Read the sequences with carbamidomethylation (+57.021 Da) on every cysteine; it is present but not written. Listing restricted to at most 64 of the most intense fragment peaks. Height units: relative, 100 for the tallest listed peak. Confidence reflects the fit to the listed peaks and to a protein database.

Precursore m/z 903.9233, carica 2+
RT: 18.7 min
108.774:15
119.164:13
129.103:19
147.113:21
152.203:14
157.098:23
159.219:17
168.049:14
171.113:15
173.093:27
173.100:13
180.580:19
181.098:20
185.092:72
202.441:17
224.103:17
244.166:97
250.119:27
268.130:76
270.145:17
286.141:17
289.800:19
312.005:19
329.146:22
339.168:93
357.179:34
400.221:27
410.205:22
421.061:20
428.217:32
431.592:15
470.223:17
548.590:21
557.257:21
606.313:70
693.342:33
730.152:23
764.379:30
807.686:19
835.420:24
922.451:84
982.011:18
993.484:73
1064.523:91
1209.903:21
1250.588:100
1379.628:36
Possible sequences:
#1 SPTAAEGEAASAASSTSSPK - 99%
Modified residues: none
Elemental formula: C72H119N21O33
Monoisotopic mass: 1805.8279 Da
Mass error: +2.3 ppm
Explained intensity: 76%
Bonds covered: 14 of 19
Protein: Myristoylated alanine-rich C-kinase substrate (MARCKS, P29966)
Protein positions: 118-137
Species: Homo sapiens
Residues the ladder does not order: S1-P2, G7-E8, S15-S18
Annotated peaks: 129.103 = y1-H2O | 147.113 = y1 | 157.098 = a2 | 173.093 = internal TA | 185.092 = b2 | 244.166 = y2 | 268.130 = b3-H2O | 270.145 = internal PTA | 286.141 = b3 | 329.146 = internal AAEG | 339.168 = b4-H2O | 357.179 = b4 | 400.221 = y4-H2O | 410.205 = b5-H2O | 428.217 = b5 | 470.223 = internal PTAAE | 557.257 = b6 | 606.313 = y6 | 693.342 = y7 | 764.379 = y8 | 835.420 = y9 | 922.451 = y10 | 993.484 = y11 | 1064.523 = y12 | 1250.588 = y14 | 1379.628 = y15

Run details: organism=Homo sapiens. Experimental condition: strain: EBV-transformed B-lymphoblastoid cell line; material: cells; medium: RPMI with 10% fetal calf serum; extract: HLA-DQ bound peptides, anti-DQ affinity purification and acid elution; method: nano-LC C18, Q Exactive data-dependent acquisition, positive mode. Fragmented using HCD.